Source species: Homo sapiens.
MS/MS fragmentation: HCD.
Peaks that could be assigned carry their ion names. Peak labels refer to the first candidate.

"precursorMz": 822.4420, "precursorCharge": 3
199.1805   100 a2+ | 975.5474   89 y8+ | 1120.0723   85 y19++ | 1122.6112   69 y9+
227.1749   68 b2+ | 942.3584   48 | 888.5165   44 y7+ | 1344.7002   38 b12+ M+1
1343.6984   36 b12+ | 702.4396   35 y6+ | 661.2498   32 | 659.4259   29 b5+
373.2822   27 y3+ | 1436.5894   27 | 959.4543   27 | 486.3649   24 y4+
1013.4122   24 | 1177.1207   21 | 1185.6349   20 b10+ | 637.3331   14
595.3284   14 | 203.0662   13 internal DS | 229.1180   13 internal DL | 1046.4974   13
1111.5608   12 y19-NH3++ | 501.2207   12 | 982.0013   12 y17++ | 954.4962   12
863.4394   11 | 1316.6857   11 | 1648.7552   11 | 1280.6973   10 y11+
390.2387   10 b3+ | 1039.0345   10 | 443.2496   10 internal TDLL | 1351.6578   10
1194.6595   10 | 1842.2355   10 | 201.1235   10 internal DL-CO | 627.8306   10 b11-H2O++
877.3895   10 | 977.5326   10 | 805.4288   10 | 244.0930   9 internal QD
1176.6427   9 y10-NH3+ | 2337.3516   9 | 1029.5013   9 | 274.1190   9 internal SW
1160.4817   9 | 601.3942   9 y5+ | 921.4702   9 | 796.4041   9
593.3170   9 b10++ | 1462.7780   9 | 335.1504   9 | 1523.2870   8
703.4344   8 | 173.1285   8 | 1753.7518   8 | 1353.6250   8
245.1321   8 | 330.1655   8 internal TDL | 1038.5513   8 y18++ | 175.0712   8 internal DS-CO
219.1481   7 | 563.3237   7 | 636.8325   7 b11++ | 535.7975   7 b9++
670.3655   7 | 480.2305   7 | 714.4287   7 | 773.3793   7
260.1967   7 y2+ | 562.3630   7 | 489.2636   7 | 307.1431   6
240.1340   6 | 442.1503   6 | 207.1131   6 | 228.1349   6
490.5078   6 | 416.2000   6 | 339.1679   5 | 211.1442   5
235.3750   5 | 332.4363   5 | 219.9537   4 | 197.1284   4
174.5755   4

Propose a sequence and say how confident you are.
- LLYIRPEGQDSAFSWTDLLLK, 0.99